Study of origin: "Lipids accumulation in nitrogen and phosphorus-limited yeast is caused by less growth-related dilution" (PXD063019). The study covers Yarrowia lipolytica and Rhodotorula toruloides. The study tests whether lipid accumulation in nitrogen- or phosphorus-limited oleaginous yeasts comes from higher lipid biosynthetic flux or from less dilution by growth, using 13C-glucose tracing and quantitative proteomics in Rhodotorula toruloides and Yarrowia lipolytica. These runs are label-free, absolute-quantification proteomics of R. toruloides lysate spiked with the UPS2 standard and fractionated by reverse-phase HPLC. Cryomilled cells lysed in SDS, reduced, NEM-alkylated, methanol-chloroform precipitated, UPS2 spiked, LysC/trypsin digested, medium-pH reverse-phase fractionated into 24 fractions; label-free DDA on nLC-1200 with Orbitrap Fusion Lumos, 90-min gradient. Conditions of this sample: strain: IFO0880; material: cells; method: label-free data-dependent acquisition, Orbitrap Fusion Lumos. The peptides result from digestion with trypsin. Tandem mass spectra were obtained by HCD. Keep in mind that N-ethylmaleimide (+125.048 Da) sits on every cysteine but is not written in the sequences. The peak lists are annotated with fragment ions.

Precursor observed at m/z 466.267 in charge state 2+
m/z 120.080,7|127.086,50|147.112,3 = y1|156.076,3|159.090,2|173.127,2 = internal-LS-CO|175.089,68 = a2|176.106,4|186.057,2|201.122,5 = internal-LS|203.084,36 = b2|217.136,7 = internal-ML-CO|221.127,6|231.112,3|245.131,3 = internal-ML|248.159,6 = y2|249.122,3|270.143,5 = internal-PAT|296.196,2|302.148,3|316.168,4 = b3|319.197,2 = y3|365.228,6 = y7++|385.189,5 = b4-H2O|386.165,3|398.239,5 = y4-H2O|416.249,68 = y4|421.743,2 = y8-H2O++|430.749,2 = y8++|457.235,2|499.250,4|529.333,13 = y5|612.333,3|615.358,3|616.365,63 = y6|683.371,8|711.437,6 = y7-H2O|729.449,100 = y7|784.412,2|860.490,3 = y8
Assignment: AMLSIPATK, 99%
Calculated monoisotopic mass: 930.5208 Da; Matched intensity: 79%; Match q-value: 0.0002; Specificity: one end was not made by the enzyme